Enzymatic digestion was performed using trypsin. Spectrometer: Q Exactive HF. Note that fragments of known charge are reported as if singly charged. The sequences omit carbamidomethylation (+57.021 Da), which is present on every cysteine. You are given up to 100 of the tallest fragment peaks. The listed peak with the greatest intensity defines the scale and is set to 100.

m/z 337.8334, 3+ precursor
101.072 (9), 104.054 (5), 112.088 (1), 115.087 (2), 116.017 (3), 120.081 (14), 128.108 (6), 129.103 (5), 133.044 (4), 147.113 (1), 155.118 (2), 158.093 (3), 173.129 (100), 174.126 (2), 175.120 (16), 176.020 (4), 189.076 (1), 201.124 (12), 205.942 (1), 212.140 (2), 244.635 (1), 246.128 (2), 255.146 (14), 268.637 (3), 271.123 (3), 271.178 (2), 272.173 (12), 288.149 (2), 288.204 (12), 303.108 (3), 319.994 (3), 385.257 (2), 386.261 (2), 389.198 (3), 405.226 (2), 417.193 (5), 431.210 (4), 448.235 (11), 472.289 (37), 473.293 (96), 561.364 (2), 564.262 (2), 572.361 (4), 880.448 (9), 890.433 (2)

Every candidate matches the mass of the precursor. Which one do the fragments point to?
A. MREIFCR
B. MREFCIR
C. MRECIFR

Option B, MREFCIR.

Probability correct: 0.99
Assignments: 104.054 imm M; 112.088 imm R-NH3; 120.081 imm F; 133.044 imm C(cam); 158.093 y1-NH3+; 175.120 y1+; 271.123 b2-NH3+; 271.178 y2-NH3+; 288.149 b2+; 288.204 y2+; 389.198 a3+; 417.193 b3+; 431.210 y3-NH3+; 448.235 y3+; 564.262 b4+; 880.448 y6+